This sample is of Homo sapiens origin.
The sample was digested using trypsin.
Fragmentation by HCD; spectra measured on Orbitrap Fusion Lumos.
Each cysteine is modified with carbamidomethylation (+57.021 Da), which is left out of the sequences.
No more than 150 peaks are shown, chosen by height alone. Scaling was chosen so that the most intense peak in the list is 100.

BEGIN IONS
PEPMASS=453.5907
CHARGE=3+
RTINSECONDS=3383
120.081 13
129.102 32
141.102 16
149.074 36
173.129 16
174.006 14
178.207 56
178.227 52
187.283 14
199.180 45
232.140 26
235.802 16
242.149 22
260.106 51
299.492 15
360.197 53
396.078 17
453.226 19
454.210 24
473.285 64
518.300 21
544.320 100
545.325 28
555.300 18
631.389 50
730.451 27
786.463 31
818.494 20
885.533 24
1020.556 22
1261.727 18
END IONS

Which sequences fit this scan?
MQLTVK(+114.04)ALQGR (confidence 0.99)

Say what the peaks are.
232.140 y(2), 360.197 y(3), 473.285 y(4), 544.320 y(5), 786.463 y(6), 885.533 y(7), 260.106 b(2), 555.300 b(5)-H2O, 242.149 internal QL, 545.325 y(5) isotope

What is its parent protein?
Ubiquitin-like protein 4A (UBL4A, P11441), residues 1 to 11.

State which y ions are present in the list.
y2, y3, y4, y5, y6 and y7.